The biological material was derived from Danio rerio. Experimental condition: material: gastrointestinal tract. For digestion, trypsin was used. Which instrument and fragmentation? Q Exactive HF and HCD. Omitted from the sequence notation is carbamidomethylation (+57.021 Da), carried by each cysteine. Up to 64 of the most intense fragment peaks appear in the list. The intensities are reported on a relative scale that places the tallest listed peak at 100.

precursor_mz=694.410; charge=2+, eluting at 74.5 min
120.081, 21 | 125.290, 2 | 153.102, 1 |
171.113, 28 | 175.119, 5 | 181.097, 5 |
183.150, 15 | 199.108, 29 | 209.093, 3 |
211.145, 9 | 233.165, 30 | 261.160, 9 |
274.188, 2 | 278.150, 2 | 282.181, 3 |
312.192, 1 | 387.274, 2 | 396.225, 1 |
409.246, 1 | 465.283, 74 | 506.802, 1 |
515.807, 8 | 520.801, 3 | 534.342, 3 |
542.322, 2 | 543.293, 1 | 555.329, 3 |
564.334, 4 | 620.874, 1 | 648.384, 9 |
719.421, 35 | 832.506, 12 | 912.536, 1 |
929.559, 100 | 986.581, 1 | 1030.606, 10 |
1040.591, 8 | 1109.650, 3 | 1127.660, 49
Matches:
#1 FLPTPIANFLVR [99%]
Calculated mass: 1386.8024 Da
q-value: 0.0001
Protein: All-trans-retinol 13,14-reductase (retsat, Q5BLE8)
Organism: Danio rerio
Observed mass: 1386.805 Da
Fragment assignments:
120.081  imm F
171.113  internal PT-CO
175.119  y1
181.097  internal PT-H2O
183.150  internal LP-CO
199.108  internal PT
211.145  internal LP
233.165  a2
261.160  b2
274.188  y2
282.181  internal PIA
312.192  internal LPT
387.274  y3
396.225  internal PIAN
409.246  internal LPTP
465.283  y8++
506.802  y9-H2O++
515.807  y9++
534.342  y4
543.293  internal PIANF
555.329  y10-H2O++
564.334  y10++
620.874  y11++
648.384  y5
719.421  y6
832.506  y7
912.536  y8-NH3
929.559  y8
1030.606  y9
1109.650  y10-H2O
1127.660  y10